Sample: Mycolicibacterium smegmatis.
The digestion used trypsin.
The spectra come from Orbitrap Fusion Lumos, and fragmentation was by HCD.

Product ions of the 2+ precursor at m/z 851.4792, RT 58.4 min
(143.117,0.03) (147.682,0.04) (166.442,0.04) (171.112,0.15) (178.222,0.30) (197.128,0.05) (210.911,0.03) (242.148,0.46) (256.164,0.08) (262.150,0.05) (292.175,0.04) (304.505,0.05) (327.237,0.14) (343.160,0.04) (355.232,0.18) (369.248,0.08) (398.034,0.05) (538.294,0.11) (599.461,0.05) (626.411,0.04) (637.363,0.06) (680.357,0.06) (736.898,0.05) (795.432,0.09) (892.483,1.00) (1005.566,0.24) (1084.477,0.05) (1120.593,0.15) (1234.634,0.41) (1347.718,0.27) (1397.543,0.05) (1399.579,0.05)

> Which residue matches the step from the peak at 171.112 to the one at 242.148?
The match is alanine (A): gap 71.036, residue mass 71.037.

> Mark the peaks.
m/z 143.12: a2
m/z 171.11: b2
m/z 242.15: b3
m/z 256.16: internal AAI
m/z 262.15: y2
m/z 327.24: a4
m/z 343.16: internal LND
m/z 355.23: b4
m/z 369.25: internal AAIL
m/z 538.29: y4
m/z 637.36: y5
m/z 680.36: b7-17
m/z 795.43: y7
m/z 892.48: y8
m/z 1005.57: y9
m/z 1120.59: y10
m/z 1234.63: y11
m/z 1347.72: y12

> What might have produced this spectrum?
VAAILNDLPSAVYISR
Match confidence: high
Other candidates: -

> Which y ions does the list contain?
y2, y4, y5, y7, y8, y9, y10, y11 and y12.